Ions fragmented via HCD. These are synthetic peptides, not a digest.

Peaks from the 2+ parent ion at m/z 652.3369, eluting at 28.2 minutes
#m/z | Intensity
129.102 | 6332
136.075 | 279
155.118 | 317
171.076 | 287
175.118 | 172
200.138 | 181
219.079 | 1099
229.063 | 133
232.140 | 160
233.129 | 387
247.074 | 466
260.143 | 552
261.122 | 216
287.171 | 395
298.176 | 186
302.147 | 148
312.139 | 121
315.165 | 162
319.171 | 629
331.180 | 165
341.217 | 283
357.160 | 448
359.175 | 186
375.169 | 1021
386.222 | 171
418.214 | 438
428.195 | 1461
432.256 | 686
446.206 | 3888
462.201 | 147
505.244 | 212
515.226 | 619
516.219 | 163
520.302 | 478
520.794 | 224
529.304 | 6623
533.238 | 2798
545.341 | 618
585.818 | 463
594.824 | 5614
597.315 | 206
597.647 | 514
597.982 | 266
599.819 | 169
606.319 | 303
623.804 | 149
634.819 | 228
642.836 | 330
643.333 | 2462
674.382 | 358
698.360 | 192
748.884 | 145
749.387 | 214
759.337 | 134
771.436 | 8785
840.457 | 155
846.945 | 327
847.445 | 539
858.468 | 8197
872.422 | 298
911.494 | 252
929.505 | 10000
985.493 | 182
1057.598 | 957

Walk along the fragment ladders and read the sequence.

The precursor appears at m/z 652.3369 with charge 2+; its neutral mass is 1302.659 Da.

From the C-terminus, the y series, with water plus one proton (19.018) as its origin:
y1 175.118: +156.100 = R
y2 232.140: +57.022 = G
y3 319.171: +87.031 = S
y4 432.256: +113.085 = L/I
y5 545.341: +113.085 = L/I
y6 674.382: +129.041 = E
y7 771.436: +97.054 = P
y8 858.468: +87.032 = S
y9 929.505: +71.037 = A
y10 1057.598: +128.093 = K
What remains between the final y ion and the whole peptide (MH+)? 246.07 = a gap that may be D + M (this step gives no order)

b series, read from the N-terminus, beginning at a proton (1.007):
b2 247.074: +246.067 = a gap that may be D + M (this step gives no order)
b3 375.169: +128.095 = K
b4 446.206: +71.037 = A
b5 533.238: +87.032 = S
b7 759.337: +226.099 = a gap that may be E + P (this step gives no order)
b8 872.422: +113.085 = L/I
b9 985.493: +113.071 = L/I
Beyond the last b ion, up to the whole peptide (MH+, less water): 300.16 = an unread stretch

Sequence with mass gaps: [246.067]KASPELLSGR. Any L could be I.

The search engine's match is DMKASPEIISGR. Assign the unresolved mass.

The gap of 246.067 is DM, calculated 246.067.
Peptide mass: 1302.660 Da (calculated).

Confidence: very strong
Fragment matches: y9 at 929.505, y7 at 771.436, y8 at 858.468, y10 2+ at 529.304, y11 2+ at 594.824, b4 at 446.206, b5 at 533.238, prec-H2O 2+ at 643.333, b4-H2O at 428.195, a2 at 219.079, b3 at 375.169, y10 at 1057.598, y4 at 432.256, y3 at 319.171, b5-H2O at 515.226, y5 at 545.341, internal MK at 260.143, y10-H2O 2+ at 520.302, b2 at 247.074, y11-H2O 2+ at 585.818, b3-H2O at 357.160, a4 at 418.214, internal KAS at 287.171, y6 at 674.382, b8 at 872.422, y9-H2O at 911.494, y10-NH3 2+ at 520.794, a5 at 505.244, b9 at 985.493, internal KA at 200.138, y1 at 175.118, y7 2+ at 386.222, internal MKA at 331.180, y2 at 232.140, y8-H2O at 840.457, y3-NH3 at 302.147, b7 at 759.337, b2-H2O at 229.063